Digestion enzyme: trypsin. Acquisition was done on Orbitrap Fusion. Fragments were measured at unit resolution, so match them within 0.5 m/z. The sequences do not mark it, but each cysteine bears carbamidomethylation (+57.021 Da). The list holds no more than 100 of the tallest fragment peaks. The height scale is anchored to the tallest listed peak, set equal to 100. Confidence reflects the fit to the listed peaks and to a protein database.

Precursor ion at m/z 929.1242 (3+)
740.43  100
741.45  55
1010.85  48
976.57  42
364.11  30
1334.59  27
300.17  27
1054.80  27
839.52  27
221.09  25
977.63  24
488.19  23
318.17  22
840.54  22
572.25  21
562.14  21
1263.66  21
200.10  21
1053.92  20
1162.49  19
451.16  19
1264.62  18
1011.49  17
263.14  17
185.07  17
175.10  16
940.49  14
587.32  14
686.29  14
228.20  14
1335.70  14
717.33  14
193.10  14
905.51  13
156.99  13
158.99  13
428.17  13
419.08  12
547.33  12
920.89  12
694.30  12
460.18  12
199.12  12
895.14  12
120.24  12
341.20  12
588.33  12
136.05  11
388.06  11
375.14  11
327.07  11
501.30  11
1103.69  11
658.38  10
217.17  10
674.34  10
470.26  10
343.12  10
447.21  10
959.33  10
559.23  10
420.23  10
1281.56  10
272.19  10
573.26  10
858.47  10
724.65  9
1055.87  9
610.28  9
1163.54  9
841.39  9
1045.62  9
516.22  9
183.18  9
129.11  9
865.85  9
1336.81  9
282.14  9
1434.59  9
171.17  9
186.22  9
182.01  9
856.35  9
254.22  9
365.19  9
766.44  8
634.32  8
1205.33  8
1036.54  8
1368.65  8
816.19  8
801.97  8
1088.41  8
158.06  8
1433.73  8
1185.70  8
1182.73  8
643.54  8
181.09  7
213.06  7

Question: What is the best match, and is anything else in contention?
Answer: ESTFDVSPDGAFVVATWHVPAPGAATR - 99%

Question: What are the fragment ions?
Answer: y1 +R 175.10, y6 572.25, y7 +A 643.54, y8 +P 740.43, y9 +V 839.52, y10 +H 976.57, y11 +W 1162.49, y12 +T 1263.66, y14 +VA 1433.73, y20(2+) 1010.85, y22(2+) +VS 1103.69, b2 +ES 217.17, b3 +T 318.17, b7 766.44, b17(2+) 905.51, b2-H2O 199.12, b3-H2O 300.17, b4-H2O 447.21, b11-H2O 1088.41, y14(2+) or b14-H2O(2+) 717.33, b13-H2O or y13 1334.59, imm F 120.24, imm W 158.99, y6 M+1 573.26, y8 M+1 741.45, y10 M+1 977.63, y11 M+1 1163.54, y12 M+1 1264.62

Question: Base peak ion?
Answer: At m/z 740.43 the ion is y8, which denotes the last 8 residues (PAPGAATR), charge 1+.

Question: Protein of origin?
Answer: Peptidase S9, prolyl oligopeptidase (MSMEG_4633, A0R158), residues 201 to 227.